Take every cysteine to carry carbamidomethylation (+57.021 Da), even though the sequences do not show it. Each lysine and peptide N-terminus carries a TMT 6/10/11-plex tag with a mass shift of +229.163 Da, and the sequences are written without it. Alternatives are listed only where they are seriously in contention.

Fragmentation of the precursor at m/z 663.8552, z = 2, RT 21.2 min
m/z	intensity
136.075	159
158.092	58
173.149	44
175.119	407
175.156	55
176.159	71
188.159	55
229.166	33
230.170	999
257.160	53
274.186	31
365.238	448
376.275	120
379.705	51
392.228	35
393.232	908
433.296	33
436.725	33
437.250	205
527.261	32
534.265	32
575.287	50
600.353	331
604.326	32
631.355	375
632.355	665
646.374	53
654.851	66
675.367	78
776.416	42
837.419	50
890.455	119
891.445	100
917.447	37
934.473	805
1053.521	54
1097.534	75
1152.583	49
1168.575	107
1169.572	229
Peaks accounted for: {"175.119": "y1", "274.186": "y2", "437.250": "y3", "837.419": "y8", "934.473": "y9", "393.232": "b1", "604.326": "b4", "675.367": "b5", "776.416": "b6", "890.455": "b7", "1053.521": "b8", "1152.583": "b9", "158.092": "y1-NH3", "257.160": "y2-NH3", "534.265": "y4-NH3", "917.447": "y9-NH3", "365.238": "a1", "654.851": "p-H2O(2+)", "136.075": "immonium Y", "230.170": "intact tag"}
Best candidate: YPGGATNYVR
Match probability: 99%
Formula: C57[13C]4H92N15[15N]O17
Theoretical neutral mass: 1325.6931 Da
Precursor error: +2.1 ppm
Intensity explained: 65%
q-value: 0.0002
Measured neutral mass: 1325.696 Da
Residues the ladder does not order: none

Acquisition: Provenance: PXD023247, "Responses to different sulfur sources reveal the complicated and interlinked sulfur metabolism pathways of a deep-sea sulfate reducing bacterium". Sample: Oceanidesulfovibrio marinus. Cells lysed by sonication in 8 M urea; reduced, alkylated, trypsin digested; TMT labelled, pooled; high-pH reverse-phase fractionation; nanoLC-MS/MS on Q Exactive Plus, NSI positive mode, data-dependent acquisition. Sample conditions: run type: fraction series; strain: CS1; material: cells. The sample was digested using trypsin. The fragmentation method was HCD, and the measurements were made on Q Exactive Plus.